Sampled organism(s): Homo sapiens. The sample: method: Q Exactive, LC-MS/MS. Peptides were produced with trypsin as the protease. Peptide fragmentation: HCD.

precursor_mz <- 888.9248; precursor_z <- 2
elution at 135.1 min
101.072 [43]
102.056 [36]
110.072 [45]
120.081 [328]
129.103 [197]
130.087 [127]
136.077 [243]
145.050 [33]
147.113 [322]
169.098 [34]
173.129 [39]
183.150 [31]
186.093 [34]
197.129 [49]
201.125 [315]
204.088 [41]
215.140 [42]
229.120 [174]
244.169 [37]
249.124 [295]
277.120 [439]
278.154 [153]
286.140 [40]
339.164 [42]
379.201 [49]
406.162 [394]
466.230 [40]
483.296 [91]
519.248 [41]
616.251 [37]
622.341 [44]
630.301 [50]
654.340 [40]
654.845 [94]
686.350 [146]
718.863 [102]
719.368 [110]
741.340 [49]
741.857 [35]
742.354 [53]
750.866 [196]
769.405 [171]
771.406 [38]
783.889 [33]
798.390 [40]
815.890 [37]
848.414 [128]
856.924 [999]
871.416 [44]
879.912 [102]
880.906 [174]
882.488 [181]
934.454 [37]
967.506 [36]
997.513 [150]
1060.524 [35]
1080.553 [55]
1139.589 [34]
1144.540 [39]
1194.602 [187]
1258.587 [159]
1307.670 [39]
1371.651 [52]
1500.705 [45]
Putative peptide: FEELNM[Oxidation]DLFRSTMK [near certain]
Modifications: oxidation on M6
Chemical formula: C77H121N19O25S2
Theoretical neutral mass: 1775.8222 Da
Error: +7.2 ppm
Explained intensity: 77%
Bond coverage: 12 of 13
Protein match: Endoplasmic reticulum chaperone BiP (HSPA5, P11021)
Location: 327-340
Protein's organism: Homo sapiens
Residues whose order the peaks leave open: F1-E2
Peak labels: y1 147.113, y2 278.154, y3 379.201, y4 466.230, y5 622.341, y6 769.405, y7 882.488, y8 997.513, y9 1144.540, y10 1258.587, y11^2 686.350, y12 1500.705, y12^2 750.866, b2 277.120, b3 406.162, b4 519.248, y1-18 129.103, y1-17 130.087, y9-64 1080.553, y10-64 1194.602, y12-64^2 718.863, y12-18^2 741.857, y12-17^2 742.354, b5-17 616.251, b12-18^2 741.340, a2 249.124, parent-64^2 856.924, parent-18^2 879.912, DL-28 internal 201.125, DL internal 229.120, Imm-E 102.056, Imm-F 120.081, y12-64^2 M+1 719.368